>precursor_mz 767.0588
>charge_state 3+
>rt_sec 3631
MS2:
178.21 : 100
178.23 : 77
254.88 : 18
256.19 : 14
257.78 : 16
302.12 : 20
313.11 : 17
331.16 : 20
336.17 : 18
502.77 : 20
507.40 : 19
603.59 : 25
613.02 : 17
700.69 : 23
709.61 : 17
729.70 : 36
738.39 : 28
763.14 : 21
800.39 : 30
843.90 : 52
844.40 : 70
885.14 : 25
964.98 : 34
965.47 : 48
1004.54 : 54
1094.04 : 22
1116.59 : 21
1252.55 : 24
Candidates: {"ISGLK(gg)SGEGSQHPFGAMNIVR": "uncertain"}
Precursor neutral mass: 2298.155 Da
Peak assignments:
y9: 1004.54
y9++: 502.77
y15++: 800.39
y16++: 843.90
y17++: 964.98
y16++ M+1: 844.40
y17++ M+1: 965.47

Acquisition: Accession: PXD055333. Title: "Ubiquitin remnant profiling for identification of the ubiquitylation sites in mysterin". Biological source: Homo sapiens. Sample conditions: strain: HEK293T; material: cells; genotype: mysterin RING finger mutant (H4014N) overexpression; extract: K-ε-GG ubiquitin remnant peptide enrichment. The protease here was trypsin. Fragmentation by HCD; spectra measured on Orbitrap Fusion Lumos.